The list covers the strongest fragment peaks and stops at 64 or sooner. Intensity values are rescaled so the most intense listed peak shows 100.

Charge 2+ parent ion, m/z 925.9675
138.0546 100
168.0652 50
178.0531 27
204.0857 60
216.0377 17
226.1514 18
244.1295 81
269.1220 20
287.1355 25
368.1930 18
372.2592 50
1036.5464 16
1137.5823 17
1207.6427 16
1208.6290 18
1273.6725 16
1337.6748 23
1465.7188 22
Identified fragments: 372.26 y3, 1036.55 y8, 1137.58 y9, 1208.63 y10, 1337.67 y11, 1465.72 y12, 287.14 b3, 1273.67 y11-64, 269.12 b3-18, 368.19 b4-18
Match: ANTVQEATFQM[+15.9949]ELPKK
Confidence: probable, 90%
Modifications: oxidation on M11
Formula: C80H131N21O27S
Precursor mass error: -2.1 ppm
Bonds covered: 7 of 15
Precursor neutral mass: 1849.920 Da

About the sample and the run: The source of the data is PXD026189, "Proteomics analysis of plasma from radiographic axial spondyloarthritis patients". Taxon: Homo sapiens. Plasma depleted of six abundant proteins (Hu6 affinity cartridge), short SDS-PAGE migration, single band excised, trypsin digestion, label-free LC-MS/MS on Q Exactive HF. The sample: material: depleted plasma; treatment: adalimumab; clinical group: axial spondyloarthritis, responder. Cleavage enzyme: trypsin. Instrument of acquisition: Q Exactive HF.